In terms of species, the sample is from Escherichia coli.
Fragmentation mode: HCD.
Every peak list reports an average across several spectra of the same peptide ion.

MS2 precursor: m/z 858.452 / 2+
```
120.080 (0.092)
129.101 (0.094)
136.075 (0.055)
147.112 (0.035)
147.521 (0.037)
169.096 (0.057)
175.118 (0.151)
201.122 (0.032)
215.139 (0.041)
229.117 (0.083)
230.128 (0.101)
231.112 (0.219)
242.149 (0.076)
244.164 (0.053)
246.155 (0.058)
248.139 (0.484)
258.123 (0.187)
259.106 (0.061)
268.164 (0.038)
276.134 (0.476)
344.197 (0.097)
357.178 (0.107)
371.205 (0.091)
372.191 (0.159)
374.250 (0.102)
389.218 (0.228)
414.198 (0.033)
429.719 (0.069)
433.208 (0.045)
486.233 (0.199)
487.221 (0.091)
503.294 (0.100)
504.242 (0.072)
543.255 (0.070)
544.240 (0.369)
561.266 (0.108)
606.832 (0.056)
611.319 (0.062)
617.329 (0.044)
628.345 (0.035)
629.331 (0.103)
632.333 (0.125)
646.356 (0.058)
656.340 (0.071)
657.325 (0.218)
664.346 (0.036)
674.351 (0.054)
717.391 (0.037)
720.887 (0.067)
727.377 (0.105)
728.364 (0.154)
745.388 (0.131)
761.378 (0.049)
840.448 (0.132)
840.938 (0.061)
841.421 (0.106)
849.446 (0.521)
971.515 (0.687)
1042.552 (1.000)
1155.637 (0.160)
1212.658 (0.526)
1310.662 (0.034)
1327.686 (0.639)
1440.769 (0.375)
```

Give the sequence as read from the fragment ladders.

Precursor (2+) at m/z 858.452: neutral mass 1714.889 Da.

In the y series, reading runs from the C-terminus and begins at water plus a proton (19.018):
y1 175.118: +156.100 = R
y2 246.155: +71.037 = A
y3 374.250: +128.095 = K
y4 503.294: +129.044 = E
y5 632.333: +129.039 = E
y6 761.378: +129.045 = E
y8 971.515: +210.137 = perhaps L/I + P (order unknown)
y9 1042.552: +71.037 = A
y10 1155.637: +113.085 = L/I
y11 1212.658: +57.021 = G
y12 1327.686: +115.028 = D
y13 1440.769: +113.083 = L/I
Last y ion to whole peptide (MH+): 275.13 = perhaps F + Q, or K + M(+15.99) (order unknown)

Reading from the N-terminal end, the b series starts at a proton (1.007):
b2 276.134: +275.127 = perhaps F + Q, or K + M(+15.99) (order unknown)
b3 389.218: +113.084 = L/I
b4 504.242: +115.024 = D
b5 561.266: +57.024 = G
b6 674.351: +113.085 = L/I
b7 745.388: +71.037 = A

The steps fix <275.127>LDGLA<210.137>EEEKAR, where a mass stands for residues that they leave open. Mass does not tell L from I, so L stands for either.

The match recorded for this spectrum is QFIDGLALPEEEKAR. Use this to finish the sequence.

QF accounts for the 275.127 gap (calc. 275.127).
LP accounts for the 210.137 gap (calc. 210.137).
Its calculated mass is 1714.889 Da, and the precursor gives 1714.889.

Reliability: 0.99
Fragment matches:
120.080: immonium F
175.118: y1
201.122: internal ID-28
229.117: internal ID
242.149: internal GLA
246.155: y2
248.139: a2
258.123: b2-18
259.106: b2-17
276.134: b2
357.178: internal DGLA
371.205: b3-18
372.191: b3-17
374.250: y3
389.218: b3
429.719: y7^2
433.208: internal FIDG
486.233: b4-18
487.221: b4-17
503.294: y4
504.242: b4
543.255: b5-18
544.240: b5-17
561.266: b5
606.832: y11^2
632.333: y5
646.356: a6
656.340: b6-18
657.325: b6-17
664.346: y12^2
674.351: b6
717.391: a7
720.887: y13^2
727.377: b7-18
728.364: b7-17
745.388: b7
761.378: y6
849.446: prec-18^2
971.515: y8
1042.552: y9
1155.637: y10
1212.658: y11
1310.662: y12-17
1327.686: y12
1440.769: y13